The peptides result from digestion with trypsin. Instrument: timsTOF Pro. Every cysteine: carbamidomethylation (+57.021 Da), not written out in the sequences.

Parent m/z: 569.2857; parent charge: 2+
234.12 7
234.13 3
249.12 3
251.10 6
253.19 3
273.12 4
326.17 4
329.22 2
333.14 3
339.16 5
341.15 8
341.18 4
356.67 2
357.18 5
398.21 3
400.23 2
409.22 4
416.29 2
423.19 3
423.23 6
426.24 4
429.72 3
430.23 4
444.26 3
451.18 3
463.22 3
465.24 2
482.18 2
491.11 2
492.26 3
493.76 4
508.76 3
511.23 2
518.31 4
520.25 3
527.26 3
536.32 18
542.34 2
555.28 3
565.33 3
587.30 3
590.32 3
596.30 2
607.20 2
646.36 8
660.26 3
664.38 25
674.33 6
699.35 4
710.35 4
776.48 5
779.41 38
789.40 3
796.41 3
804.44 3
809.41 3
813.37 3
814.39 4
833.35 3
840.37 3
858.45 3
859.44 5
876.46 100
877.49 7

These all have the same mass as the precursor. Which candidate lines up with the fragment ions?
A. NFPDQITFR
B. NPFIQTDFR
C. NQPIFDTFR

Answer: A

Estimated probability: 99%
Interpreted peaks: a2 at 234.12 | internal TF at 249.12 | internal PDQ at 341.15 | internal DQI at 357.18 | y3 at 423.23 | y7-H2O++ at 429.72 | y7-NH3++ at 430.23 | y4-H2O at 518.31 | y4 at 536.32 | internal PDQIT at 555.28 | y5-H2O at 646.36 | y5 at 664.38 | y6 at 779.41 | y7-H2O at 858.45 | y7-NH3 at 859.44 | y7 at 876.46